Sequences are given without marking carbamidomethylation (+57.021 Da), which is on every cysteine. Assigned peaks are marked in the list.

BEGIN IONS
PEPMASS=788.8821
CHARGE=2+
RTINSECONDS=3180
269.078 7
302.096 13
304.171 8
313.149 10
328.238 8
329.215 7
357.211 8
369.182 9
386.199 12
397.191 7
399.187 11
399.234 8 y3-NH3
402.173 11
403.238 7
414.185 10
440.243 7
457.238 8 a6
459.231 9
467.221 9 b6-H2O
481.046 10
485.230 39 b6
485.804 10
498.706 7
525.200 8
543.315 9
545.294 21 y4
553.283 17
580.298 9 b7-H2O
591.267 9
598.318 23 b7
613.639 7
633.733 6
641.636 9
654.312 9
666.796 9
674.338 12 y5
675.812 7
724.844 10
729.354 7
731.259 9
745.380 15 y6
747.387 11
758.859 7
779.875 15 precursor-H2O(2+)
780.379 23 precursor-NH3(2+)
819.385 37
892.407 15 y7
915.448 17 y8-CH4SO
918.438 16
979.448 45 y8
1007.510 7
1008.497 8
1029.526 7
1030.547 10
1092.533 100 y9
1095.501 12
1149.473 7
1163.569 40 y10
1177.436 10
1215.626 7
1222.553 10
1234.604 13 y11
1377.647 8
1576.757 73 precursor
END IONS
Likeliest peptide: AAAEAALSM[+15.9949]AEEQIR 99%
Chemical formula: C64H109N19O25S | Calculated monoisotopic mass: 1575.7563 Da | Error: -4.2 ppm | Matched intensity: 52% | Backbone bonds with an ion: 8 of 14 | Source protein: Golgin B1 (GOLGB1, A0AAA9SMB5) | Taxon: Bos taurus | Residues the ladder does not order: A1-E4, E12-R15

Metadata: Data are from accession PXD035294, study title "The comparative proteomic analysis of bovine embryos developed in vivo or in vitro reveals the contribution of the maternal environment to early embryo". Sample origin: Bos taurus. The study compares the proteome of bovine embryos developed in vivo (recovered from superovulated, inseminated donors) with embryos produced in vitro, to assess the maternal contribution to early development. Pools of 4 grade-1 embryos at five stages (4-6 cell, 8-12 cell, morula, compact morula, blastocyst) were analysed by label-free quantitative nanoLC-MS/MS, with 3-4 pools per origin and stage. Conditions of this sample: material: pool of 4 embryos; time: 4-6 cell stage. Digestion was done with trypsin. MS used: timsTOF.